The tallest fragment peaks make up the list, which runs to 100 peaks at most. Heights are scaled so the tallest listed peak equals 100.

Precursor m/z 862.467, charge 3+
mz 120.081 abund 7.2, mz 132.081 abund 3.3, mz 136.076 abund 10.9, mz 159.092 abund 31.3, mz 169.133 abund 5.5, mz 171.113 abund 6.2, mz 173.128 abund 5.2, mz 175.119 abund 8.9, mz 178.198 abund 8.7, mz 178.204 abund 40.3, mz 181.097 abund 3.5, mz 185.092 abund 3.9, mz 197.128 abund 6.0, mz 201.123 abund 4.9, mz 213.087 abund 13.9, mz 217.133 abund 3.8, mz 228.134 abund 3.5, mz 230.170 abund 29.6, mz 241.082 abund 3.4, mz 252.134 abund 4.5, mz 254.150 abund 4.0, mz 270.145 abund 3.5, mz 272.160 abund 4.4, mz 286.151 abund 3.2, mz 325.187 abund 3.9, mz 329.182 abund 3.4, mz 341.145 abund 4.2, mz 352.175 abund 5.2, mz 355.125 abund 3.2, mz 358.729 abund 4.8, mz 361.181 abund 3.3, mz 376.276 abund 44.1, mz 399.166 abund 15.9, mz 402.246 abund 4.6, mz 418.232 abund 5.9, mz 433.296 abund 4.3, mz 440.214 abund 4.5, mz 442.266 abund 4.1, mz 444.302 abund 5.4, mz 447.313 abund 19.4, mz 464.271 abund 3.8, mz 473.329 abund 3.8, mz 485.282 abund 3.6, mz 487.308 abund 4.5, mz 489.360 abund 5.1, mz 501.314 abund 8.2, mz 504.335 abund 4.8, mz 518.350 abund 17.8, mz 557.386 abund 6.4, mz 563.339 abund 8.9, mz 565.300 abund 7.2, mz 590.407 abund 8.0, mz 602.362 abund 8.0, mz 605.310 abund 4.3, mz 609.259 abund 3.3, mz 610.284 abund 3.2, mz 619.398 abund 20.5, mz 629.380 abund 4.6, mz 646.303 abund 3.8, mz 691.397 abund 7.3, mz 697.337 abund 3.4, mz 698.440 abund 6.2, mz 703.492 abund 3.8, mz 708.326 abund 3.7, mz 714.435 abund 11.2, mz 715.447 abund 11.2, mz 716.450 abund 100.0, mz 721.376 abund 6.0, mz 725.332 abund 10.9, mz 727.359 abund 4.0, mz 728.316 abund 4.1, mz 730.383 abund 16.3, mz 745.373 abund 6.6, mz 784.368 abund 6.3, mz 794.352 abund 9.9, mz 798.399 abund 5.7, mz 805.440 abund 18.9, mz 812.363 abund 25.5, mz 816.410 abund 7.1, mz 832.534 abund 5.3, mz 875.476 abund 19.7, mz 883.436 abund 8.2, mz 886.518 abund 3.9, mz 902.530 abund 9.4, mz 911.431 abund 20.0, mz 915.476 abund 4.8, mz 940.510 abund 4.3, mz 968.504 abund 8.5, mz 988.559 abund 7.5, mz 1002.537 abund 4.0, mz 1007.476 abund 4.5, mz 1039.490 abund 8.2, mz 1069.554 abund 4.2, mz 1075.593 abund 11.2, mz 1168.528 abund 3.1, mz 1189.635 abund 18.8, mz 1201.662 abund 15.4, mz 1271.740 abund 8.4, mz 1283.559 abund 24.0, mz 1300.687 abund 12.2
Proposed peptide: TSESQLVAVTAVVPDWWPTAAK(+229.16)
How sure: 99%
Formula: C116[13C]4H186N27[15N]O35; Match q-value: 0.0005; Taxon: Mus musculus; Order not shown by the fragments: T1-L6, T10-V13, P14-W16
Matched peaks:
W immonium	159.09
whole tag	230.17
internal PTA-H2O	252.13
internal AVT-H2O	254.15
internal PTA	270.15
internal AVT	272.16
internal SQL	329.18
y5++	358.73
y1	376.28
internal PDW	399.17
y2	447.31
y3	518.35
y4	619.40
b6	646.30
y5-H2O	698.44
y5	716.45
b7-H2O	727.36
b7	745.37
b8-H2O	798.40
b8	816.41
y6	902.53
b9	915.48
b11-H2O	1069.55
y9	1300.69

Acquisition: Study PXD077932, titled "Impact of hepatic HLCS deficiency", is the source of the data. Derived from Mus musculus. Sample details: run type: fraction series; material: liver; genotype: Hlcs floxed; time: 24 h fasted; tmt mix: eGFP-injected control and iCre-injected Hlcs liver knockout; fraction: 6. The protease here was trypsin. Fragmentation was carried out by HCD, with Orbitrap Fusion Lumos as the instrument.